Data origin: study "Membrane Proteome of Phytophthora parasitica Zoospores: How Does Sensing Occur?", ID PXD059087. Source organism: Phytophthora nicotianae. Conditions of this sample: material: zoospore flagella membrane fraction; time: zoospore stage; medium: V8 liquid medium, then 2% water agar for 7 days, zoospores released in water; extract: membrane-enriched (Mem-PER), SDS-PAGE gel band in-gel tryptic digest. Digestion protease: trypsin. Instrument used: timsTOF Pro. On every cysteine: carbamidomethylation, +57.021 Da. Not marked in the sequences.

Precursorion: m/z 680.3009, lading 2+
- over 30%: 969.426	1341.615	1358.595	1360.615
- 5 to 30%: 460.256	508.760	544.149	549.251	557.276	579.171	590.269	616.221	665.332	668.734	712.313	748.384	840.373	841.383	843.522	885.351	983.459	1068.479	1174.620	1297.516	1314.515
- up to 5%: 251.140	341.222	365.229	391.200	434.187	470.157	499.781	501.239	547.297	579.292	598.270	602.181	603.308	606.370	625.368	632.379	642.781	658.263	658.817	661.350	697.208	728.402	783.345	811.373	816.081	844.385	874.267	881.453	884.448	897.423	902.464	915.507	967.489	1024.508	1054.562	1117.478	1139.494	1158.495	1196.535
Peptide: YQVEGAYMEGGR (0.99)
Elemental formula: C58H86N16O20S
Theoretical neutral mass: 1358.5925 Da
Precursor mass error: -3.9 ppm
Matched intensity: 20%
Backbone bonds with an ion: 7 of 11
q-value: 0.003
Measured neutral mass: 1358.587 Da
Peptide ends: one end was not made by the enzyme
Residues the ladder does not order: M8-R12
Fragment annotation:
- 391.20: b3
- 549.25: y5
- 590.27: y11-NH3²⁺
- 712.31: y6
- 783.35: y7
- 811.37: b7
- 840.37: y8
- 969.43: y9
- 1068.48: y10
- 1196.54: y11